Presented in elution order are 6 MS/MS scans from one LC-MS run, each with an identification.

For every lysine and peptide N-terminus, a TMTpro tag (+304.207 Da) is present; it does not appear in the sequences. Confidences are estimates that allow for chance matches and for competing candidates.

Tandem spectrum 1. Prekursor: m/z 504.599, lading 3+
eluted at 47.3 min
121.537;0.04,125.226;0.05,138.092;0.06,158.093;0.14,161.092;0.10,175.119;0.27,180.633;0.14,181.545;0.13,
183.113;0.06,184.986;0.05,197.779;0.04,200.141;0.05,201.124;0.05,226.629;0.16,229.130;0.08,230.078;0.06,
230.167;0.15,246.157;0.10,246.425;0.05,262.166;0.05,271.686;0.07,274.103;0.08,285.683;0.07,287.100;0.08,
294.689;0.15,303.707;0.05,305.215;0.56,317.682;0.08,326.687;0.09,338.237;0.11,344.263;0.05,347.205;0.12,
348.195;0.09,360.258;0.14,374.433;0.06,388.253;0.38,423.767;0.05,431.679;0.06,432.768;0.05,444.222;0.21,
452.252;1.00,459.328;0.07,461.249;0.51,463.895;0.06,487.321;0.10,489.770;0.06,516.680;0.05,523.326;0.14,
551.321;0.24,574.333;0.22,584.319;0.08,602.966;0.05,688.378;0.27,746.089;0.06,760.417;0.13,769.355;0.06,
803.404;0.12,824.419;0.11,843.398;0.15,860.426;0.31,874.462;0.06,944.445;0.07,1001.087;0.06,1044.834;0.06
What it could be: {"M[Oxidation]VTGDNINTAR": "very high, 99%"}
Fragment assignments:
158.093  y1-NH3
175.119  y1
183.113  internal VT-H2O
201.124  internal VT
229.130  y2-NH3
230.078  internal DN
246.157  y2
274.103  internal TGD
287.100  internal GDN
305.215  intact tag
347.205  y3
444.222  y4-NH3
452.252  b1
461.249  y4
487.321  b2-CH4SO
523.326  a2
551.321  b2
574.333  y5
688.378  y6
760.417  b5-CH4SO
803.404  y7
824.419  b5
843.398  y8-NH3
860.426  y8
874.462  b6-CH4SO
944.445  y9-NH3

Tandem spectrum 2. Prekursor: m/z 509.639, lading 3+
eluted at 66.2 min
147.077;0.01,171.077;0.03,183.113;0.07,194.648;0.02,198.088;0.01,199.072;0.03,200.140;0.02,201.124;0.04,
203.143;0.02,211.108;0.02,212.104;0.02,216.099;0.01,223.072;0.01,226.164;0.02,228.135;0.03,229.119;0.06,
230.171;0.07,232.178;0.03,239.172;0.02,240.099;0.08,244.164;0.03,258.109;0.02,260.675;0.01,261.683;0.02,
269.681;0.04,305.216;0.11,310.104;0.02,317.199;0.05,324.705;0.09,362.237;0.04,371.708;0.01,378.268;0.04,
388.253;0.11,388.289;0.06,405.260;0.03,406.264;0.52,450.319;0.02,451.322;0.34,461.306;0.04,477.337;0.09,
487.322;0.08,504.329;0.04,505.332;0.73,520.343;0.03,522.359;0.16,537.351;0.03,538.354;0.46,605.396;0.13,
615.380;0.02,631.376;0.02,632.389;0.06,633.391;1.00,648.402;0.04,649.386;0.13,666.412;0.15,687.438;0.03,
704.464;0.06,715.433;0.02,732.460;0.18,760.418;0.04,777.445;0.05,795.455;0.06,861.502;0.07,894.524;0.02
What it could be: {"TVQVEQSK": "very high, 99%"}
Fragment assignments:
198.088  internal QS-H2O
200.140  internal VQ-CO
201.124  internal VE-CO
211.108  internal VE-H2O
216.099  internal QS
226.164  y1++
228.135  internal VQ
229.119  internal VE
240.099  internal EQ-H2O
258.109  internal EQ
260.675  y2-H2O++
269.681  y2++
305.216  intact tag
324.705  y3-H2O++
378.268  a1
406.264  b1
451.322  y1
477.337  a2
487.322  b2-H2O
505.332  b2
520.343  y2-H2O
538.354  y2
605.396  a3
615.380  b3-H2O
633.391  b3
648.402  y3-H2O
649.386  y3-NH3
666.412  y3
704.464  a4
715.433  b4-NH3
732.460  b4
777.445  y4-H2O
795.455  y4
861.502  b5
894.524  y5

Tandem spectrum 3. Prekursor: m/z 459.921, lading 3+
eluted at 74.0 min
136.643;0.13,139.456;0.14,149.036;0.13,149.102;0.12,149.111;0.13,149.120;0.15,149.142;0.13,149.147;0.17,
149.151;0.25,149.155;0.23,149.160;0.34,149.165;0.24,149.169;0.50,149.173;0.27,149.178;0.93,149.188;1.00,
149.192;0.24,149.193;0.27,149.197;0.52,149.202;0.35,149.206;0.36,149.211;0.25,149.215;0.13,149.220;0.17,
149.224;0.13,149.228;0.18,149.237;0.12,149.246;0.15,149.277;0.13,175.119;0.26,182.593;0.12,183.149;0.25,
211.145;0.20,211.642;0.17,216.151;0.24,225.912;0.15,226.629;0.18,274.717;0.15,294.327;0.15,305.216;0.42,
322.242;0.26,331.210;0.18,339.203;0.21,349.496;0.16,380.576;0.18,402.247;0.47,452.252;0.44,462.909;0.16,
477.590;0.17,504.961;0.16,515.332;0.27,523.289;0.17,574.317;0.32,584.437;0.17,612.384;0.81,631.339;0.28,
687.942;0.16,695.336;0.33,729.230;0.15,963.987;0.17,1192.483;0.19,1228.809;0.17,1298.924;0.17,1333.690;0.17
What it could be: {"M[Oxidation]ADGAPLAGVR": "very high, 99%"}
Fragment assignments:
175.119  y1
305.216  intact tag
331.210  y3
402.247  y4
452.252  b1
515.332  y5
523.289  b2
574.317  b3-CH4SO
612.384  y6
631.339  b4-CH4SO
695.336  b4

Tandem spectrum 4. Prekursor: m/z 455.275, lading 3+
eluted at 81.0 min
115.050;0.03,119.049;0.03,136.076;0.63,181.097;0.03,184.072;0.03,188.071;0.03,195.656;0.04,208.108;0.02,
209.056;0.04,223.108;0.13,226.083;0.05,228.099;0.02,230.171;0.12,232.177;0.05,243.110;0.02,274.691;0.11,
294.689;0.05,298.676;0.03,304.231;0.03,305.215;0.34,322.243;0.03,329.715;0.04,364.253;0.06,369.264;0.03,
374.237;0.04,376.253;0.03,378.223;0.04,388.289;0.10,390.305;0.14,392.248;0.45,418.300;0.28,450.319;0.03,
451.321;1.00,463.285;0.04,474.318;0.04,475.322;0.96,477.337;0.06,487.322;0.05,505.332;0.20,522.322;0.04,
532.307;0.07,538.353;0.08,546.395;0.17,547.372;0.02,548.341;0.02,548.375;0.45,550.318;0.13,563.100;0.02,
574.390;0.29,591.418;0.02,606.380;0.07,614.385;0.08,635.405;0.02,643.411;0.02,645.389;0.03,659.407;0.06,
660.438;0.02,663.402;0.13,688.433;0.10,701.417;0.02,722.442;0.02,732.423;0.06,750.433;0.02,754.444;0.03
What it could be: {"SITGSYK": "very high, 99%"}
Fragment assignments:
136.076  imm(Y)
305.215  intact tag
364.253  a1
392.248  b1
451.321  y1
477.337  a2
487.322  b2-H2O
505.332  b2
606.380  b3
614.385  y2
635.405  a4
645.389  b4-H2O
663.402  b4
701.417  y3
722.442  a5
732.423  b5-H2O
750.433  b5

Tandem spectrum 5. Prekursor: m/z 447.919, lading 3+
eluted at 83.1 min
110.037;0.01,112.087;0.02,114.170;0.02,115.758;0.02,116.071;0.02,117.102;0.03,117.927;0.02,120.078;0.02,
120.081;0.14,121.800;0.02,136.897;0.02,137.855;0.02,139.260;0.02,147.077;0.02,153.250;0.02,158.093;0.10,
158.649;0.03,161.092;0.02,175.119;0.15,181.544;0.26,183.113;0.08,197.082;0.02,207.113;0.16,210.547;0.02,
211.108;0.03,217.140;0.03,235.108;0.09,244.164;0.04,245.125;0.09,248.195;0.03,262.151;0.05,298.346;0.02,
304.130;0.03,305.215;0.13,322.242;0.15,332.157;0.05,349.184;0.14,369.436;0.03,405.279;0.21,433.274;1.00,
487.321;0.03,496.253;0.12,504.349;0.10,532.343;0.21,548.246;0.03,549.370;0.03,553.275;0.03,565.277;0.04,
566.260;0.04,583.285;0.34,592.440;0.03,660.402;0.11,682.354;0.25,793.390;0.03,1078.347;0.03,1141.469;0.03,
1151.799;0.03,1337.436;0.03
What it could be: {"QVQVSFSSR": "very high, 99%"}
Fragment assignments:
112.087  imm(R-NH3)
120.081  imm(F)
158.093  y1-NH3
175.119  y1
207.113  internal SF-CO
235.108  internal SF
245.125  y2-NH3
262.151  y2
305.215  intact tag
332.157  y3-NH3
349.184  y3
405.279  a1
433.274  b1
496.253  y4
504.349  a2
532.343  b2
565.277  y5-H2O
566.260  y5-NH3
583.285  y5
660.402  b3
682.354  y6
793.390  y7-NH3

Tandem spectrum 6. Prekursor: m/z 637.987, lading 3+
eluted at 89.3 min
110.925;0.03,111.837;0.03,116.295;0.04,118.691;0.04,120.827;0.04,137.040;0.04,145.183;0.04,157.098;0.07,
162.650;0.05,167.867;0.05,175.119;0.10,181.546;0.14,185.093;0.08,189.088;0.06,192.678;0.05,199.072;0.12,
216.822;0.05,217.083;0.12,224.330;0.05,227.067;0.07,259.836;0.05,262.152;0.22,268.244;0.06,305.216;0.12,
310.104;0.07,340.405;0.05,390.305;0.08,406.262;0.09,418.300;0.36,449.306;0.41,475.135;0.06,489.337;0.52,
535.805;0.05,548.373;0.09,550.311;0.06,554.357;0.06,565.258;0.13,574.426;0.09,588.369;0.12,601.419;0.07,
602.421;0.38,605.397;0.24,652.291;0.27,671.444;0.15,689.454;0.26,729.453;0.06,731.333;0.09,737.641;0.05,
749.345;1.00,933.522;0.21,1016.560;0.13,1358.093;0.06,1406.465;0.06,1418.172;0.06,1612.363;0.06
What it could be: {"LALSEDTEPSSSESR": "very high, 99%"}
Fragment assignments:
157.098  internal PS-CO
175.119  y1
185.093  internal PS
189.088  internal SE-CO
199.072  internal SE-H2O
217.083  internal SE
262.152  y2
305.216  intact tag
390.305  a1
418.300  b1
489.337  b2
565.258  y5
574.426  a3
602.421  b3
652.291  y6
671.444  b4-H2O
689.454  b4
731.333  y7-H2O
749.345  y7
933.522  b6
1016.560  b7-H2O

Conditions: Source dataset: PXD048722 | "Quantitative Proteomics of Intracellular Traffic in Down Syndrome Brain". This sample is of Mus musculus origin. Sample conditions: strain: Ts65Dn x B6C3F1 offspring; material: cerebral cortex synaptic fraction; extract: Triton-insoluble synaptic fraction. Peptides were produced with trypsin as the protease. Tandem mass spectra were obtained on Orbitrap Fusion.